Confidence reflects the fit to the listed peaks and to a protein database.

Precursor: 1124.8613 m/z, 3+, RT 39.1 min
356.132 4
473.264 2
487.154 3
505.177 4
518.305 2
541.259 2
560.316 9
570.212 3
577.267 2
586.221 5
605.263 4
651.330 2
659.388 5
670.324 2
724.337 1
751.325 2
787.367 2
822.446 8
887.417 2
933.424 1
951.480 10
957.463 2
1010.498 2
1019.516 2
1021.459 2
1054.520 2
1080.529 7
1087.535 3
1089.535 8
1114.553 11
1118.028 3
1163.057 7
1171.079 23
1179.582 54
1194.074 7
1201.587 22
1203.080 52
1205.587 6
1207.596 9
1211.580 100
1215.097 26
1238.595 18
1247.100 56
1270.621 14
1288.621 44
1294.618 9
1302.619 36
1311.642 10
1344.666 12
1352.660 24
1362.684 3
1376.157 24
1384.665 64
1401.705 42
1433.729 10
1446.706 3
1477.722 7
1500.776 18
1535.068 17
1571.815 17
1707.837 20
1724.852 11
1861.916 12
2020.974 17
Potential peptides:
* GM(+15.99)VDSVFQAPM(+31.99)GTGTHHAVLSSYEYVSQGLR [strong, 85%]
Mods: oxidation on M2 and dioxidation on M11
Precursor mass error: +2.1 ppm
Matched intensity: 63%
Bonds covered: 14 of 30
Measured neutral mass: 3371.562 Da
Order not shown by the fragments: G1-D4, S5-V6, F7-Q8, M11-H17, Y23-E24, S27-R31
Assigned peaks: y5+ (560.32) | y6+ (659.39) | y7+ (822.45) | y9+ (1114.55) | y10+ (1201.59) | y11+ (1288.62) | y12+ (1401.71) | y13+ (1500.78) | y14+ (1571.82) | y21++ (1163.06) | y22++ (1211.58) | y23++ (1247.10) | y25++ (1384.67) | y27++ (1477.72) | b6+ (605.26) | y11-H2O+ (1270.62) | y22-NH3++ (1203.08) | y23-NH3++ (1238.60) | y24-NH3++ (1302.62) | y25-NH3++ (1376.16) | b9-H2O+ (933.42) | b20-CH4SO+ (2020.97) | a6+ (577.27)

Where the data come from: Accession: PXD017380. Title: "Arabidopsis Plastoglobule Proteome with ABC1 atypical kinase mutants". Sampled organism(s): Arabidopsis thaliana. Conditions of this sample: strain: Col-0; time: 2.5 weeks growth; medium: soil, 16 hour photoperiod. The digest was prepared with trypsin. Spectra from Q Exactive.